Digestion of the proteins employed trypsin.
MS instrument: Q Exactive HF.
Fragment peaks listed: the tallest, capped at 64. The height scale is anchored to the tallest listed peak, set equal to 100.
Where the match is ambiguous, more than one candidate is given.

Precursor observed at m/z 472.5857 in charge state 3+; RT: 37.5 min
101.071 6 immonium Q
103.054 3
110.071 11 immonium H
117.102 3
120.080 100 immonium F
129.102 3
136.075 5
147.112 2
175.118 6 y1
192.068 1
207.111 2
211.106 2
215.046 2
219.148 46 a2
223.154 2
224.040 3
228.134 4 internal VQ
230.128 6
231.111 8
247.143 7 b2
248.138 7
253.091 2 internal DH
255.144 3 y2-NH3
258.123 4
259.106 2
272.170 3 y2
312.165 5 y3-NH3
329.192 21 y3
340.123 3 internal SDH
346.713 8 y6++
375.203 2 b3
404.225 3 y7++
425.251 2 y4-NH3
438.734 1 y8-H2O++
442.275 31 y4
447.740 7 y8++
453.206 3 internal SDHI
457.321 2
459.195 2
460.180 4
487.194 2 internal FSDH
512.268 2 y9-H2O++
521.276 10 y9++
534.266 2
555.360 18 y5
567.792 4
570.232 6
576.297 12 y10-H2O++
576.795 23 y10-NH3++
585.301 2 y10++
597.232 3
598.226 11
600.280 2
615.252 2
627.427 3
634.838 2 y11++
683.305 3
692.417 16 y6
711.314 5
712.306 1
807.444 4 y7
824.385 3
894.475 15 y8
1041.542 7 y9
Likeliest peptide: FVQFSDHIIGPR
Match confidence: very strong
Close rivals: -
Modified residues: none | Bond coverage: 11 of 11 | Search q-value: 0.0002 | Order taken from the database: none